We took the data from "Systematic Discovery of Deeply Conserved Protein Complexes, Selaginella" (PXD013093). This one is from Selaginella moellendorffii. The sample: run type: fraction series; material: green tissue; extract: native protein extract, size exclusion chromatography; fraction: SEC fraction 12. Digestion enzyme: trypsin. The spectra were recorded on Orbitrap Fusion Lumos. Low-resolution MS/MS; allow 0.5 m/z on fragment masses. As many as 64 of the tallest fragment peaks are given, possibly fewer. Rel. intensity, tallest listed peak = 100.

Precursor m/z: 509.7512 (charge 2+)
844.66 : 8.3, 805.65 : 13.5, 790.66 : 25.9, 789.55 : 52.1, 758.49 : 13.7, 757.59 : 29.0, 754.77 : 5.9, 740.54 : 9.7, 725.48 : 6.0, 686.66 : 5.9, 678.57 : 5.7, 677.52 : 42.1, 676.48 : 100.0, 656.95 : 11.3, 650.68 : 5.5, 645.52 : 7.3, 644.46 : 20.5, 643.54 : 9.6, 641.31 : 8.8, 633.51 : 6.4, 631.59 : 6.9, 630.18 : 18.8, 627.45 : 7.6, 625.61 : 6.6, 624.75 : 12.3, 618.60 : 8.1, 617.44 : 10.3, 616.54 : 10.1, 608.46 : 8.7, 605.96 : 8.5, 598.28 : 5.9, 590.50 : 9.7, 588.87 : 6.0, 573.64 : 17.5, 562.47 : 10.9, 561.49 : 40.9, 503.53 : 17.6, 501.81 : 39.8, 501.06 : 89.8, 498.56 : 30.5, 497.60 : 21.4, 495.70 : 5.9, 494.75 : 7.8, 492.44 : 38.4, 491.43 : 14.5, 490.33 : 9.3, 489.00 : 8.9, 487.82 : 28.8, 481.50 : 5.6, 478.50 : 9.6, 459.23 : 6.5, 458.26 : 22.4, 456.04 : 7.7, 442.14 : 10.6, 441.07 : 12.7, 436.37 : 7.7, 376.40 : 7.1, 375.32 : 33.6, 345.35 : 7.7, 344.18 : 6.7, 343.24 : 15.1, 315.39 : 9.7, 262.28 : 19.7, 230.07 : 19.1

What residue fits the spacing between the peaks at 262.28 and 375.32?
Between the peaks lies a gap of 113.04, matching leucine or isoleucine (L/I), for which the residue mass is 113.08.

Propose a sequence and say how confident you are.
DNLDWLSR
Confidence in the match: 99%

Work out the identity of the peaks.
b2	230.07
y2	262.28
b3	343.24
y3	375.32
y3 isotope	376.40
b4	458.26
b4 isotope	459.23
precursor-H2O++	501.06
y4	561.49
y4 isotope	562.47
b5-NH3	627.45
b5	644.46
b5 isotope	645.52
y5	676.48
y5 isotope	677.52
b6-NH3	740.54
b6	757.59
b6 isotope	758.49
y6	789.55
y6 isotope	790.66

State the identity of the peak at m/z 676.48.
Peak at m/z 676.48, assigned y5: the last 5 residues (DWLSR), charge 1+.

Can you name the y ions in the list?
y2, y3, y4, y5 and y6.

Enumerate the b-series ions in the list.
b2, b3, b4, b5 and b6.